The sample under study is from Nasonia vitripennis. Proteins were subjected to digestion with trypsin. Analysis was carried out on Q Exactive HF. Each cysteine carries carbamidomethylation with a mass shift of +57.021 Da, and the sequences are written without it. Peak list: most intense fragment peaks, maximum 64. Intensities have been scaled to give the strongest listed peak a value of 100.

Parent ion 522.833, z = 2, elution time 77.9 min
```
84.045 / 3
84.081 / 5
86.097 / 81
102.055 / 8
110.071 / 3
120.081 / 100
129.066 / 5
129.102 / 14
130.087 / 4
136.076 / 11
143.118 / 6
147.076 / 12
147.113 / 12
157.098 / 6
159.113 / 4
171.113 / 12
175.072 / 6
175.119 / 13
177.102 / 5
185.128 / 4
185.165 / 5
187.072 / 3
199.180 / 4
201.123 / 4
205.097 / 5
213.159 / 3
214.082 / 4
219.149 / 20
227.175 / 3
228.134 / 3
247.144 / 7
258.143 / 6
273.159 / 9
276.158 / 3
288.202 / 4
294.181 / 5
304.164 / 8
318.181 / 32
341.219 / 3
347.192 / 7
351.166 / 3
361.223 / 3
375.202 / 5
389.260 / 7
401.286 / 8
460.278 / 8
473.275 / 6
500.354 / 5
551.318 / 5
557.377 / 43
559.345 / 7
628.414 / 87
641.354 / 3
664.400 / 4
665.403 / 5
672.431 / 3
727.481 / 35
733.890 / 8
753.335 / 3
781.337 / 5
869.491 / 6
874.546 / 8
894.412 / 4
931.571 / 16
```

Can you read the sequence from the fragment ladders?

Taking the precursor at m/z 522.833 with its charge of 2+, we get a neutral mass of 1043.651 Da.

The y series is read from the C-terminus and starts from water plus a proton (19.018):
y1 175.119: +156.101 = R
y2 288.202: +113.083 = L/I
y3 401.286: +113.084 = L/I
y4 500.354: +99.068 = V
y5 557.377: +57.023 = G
y6 628.414: +71.037 = A
y7 727.481: +99.067 = V
y8 874.546: +147.065 = F
y9 931.571: +57.025 = G
Remaining mass between the last y ion and MH+: 113.09 = L/I

b series (read from the N-terminus; start 1.007, a proton):
b2 171.113: +170.106 = a gap that could be A + V, or G + L/I
b3 318.181: +147.068 = F

Matched to LGFVAGVILR, 1043.649 Da calc. The steps do not tell L from I, so the letters chosen there are not shown by the ladders.

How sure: 0.99
Explained peaks:
| m/z | ion |
|---|---|
| 86.097 | Imm-L/I |
| 120.081 | Imm-F |
| 129.066 | int(AG) |
| 129.102 | int(GV-CO) |
| 143.118 | a2 |
| 157.098 | int(GV) |
| 171.113 | b2 |
| 175.119 | y1 |
| 177.102 | int(GF-CO) |
| 185.165 | int(VI-CO) |
| 199.180 | int(IL-CO) |
| 205.097 | int(GF) |
| 213.159 | int(VI) |
| 219.149 | int(FV-CO) |
| 227.175 | int(IL) |
| 228.134 | int(VAG) |
| 247.144 | int(FV) |
| 288.202 | y2 |
| 304.164 | int(GFV) |
| 318.181 | b3 |
| 341.219 | int(AGVI) |
| 375.202 | int(GFVA) |
| 401.286 | y3 |
| 500.354 | y4 |
| 557.377 | y5 |
| 628.414 | y6 |
| 727.481 | y7 |
| 874.546 | y8 |
| 931.571 | y9 |